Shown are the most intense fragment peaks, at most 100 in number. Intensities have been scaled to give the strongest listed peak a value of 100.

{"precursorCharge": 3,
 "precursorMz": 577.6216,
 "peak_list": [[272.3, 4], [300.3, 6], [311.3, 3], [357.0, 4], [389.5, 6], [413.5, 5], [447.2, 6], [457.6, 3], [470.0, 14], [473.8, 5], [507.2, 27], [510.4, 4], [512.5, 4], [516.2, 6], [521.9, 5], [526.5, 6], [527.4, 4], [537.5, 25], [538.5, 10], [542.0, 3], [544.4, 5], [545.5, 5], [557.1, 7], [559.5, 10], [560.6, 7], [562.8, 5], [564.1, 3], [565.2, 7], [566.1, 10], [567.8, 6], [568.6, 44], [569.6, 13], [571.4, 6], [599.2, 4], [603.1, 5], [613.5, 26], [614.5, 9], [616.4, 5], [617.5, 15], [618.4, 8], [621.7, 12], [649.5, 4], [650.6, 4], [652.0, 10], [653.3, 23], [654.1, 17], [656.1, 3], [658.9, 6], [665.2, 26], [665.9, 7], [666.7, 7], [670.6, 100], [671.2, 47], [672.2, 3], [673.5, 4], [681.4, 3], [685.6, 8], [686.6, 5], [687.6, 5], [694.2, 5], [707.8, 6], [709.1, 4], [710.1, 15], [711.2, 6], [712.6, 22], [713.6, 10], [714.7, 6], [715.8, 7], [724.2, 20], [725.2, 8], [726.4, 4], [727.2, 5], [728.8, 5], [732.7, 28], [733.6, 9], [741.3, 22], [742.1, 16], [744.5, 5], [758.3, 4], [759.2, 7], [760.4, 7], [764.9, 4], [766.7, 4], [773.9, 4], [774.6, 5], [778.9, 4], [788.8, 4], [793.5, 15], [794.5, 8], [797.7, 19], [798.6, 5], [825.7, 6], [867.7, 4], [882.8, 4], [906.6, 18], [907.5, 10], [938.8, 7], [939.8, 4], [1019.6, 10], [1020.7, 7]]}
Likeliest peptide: HFDYDDLLVSHITR
P(correct): 99%
Elemental formula: C78H115N21O24
Mass error: +0.3 ppm
Matched intensity: 21%
Bonds covered: 8 of 13
Precursor neutral mass: 1729.843 Da
Order taken from the database: D3-D6, I12-R14
Labelled peaks:
613.5: y5
712.6: y6
724.2: y12++
797.7: y13++
906.6: b7
793.5: b6
470.0: y8++
907.5: b7 13C
1019.6: b8
713.6: y6 13C
614.5: y5 13C
794.5: b6 13C
938.8: y8
1020.7: b8 13C
526.5: y4
389.5: y3
825.7: y7
939.8: y8 13C

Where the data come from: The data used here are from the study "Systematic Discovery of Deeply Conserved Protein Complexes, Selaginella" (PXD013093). Organism: Selaginella moellendorffii. The sample: run type: fraction series; material: green tissue; extract: native protein extract, size exclusion chromatography; fraction: SEC fraction 04. Enzyme: trypsin. Source instrument: Orbitrap Fusion Lumos. MS2 resolution: low (0.5 m/z tolerance).